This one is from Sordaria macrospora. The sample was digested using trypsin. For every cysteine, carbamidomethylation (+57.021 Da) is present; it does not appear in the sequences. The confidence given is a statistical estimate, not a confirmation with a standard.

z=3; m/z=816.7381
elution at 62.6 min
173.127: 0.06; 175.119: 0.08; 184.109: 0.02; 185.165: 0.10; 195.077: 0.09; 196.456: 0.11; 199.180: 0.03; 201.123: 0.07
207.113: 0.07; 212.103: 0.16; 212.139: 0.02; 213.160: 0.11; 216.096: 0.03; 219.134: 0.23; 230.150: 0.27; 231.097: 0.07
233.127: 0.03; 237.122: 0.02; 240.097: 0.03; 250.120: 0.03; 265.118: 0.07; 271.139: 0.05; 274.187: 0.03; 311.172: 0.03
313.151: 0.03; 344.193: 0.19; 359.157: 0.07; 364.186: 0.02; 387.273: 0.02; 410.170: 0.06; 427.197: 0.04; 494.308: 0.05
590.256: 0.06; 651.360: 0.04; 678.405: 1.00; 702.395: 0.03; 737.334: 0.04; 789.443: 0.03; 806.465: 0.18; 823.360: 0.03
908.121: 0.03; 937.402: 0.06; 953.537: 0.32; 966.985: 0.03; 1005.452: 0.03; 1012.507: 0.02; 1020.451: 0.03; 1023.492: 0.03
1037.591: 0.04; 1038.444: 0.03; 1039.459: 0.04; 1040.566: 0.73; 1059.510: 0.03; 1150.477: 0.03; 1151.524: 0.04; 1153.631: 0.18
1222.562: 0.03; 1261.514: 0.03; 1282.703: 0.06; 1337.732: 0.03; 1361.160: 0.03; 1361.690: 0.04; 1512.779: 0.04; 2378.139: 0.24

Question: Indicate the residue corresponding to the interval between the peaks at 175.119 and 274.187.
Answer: Observed 99.068, residue mass 99.068, matched to valine (V).

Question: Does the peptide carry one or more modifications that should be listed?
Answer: No reportable modification.

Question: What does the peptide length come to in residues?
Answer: Length: 21 residues.

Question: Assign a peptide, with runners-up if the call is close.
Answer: NPTNYFAETEQISFQPGHIVR
Est. probability: 0.99

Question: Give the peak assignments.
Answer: 175.119 -> y1; 274.187 -> y2; 387.273 -> y3; 678.405 -> y6; 806.465 -> y7; 953.537 -> y8; 1040.566 -> y9; 212.103 -> b2; 313.151 -> b3; 427.197 -> b4; 590.256 -> b5; 737.334 -> b6; 937.402 -> b8; 1038.444 -> b9; 789.443 -> y7-NH3; 195.077 -> b2-NH3; 410.170 -> b4-NH3; 1020.451 -> b9-H2O; 1150.477 -> b10-NH3; 184.109 -> a2; 173.127 -> internal-IS-CO; 185.165 -> internal-IV-CO; 201.123 -> internal-IS; 213.160 -> internal-IV; 216.096 -> internal-TN; 231.097 -> internal-ET; 359.157 -> internal-TEQ

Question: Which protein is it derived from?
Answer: Catalase (SMACR_06468, A0A8S8ZN54), residues 352 to 372.

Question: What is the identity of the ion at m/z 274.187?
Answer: Peak at m/z 274.187, assigned y2: the last 2 residues (VR), charge 1+.